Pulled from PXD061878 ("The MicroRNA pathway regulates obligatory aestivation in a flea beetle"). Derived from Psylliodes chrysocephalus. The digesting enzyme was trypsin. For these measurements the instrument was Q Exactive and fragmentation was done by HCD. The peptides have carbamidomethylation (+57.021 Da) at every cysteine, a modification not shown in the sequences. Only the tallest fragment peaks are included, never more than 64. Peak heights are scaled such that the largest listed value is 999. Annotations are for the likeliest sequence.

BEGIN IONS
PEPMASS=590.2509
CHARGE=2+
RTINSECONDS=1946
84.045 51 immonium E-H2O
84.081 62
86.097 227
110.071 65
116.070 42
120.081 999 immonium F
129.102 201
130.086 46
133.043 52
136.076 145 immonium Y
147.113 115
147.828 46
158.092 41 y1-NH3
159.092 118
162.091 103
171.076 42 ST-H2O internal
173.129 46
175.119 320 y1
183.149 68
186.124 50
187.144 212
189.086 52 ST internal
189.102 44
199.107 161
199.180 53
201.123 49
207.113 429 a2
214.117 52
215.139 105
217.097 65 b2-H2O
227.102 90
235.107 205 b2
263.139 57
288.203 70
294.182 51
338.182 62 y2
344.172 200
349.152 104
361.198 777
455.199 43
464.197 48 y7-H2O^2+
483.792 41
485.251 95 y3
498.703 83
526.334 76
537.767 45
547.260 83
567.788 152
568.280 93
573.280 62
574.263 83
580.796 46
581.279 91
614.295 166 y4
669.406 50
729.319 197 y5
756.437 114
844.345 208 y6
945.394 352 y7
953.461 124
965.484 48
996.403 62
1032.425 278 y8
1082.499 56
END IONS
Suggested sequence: FSTDDEFYR
Est. probability: 99%
Modified residues: none; Formula: C53H70N12O19; Calculated mass: 1178.4880 Da; Explained intensity: 45%; Bond coverage: 8 of 8; Measured neutral mass: 1178.487 Da; Order not fixed by the main ion series: none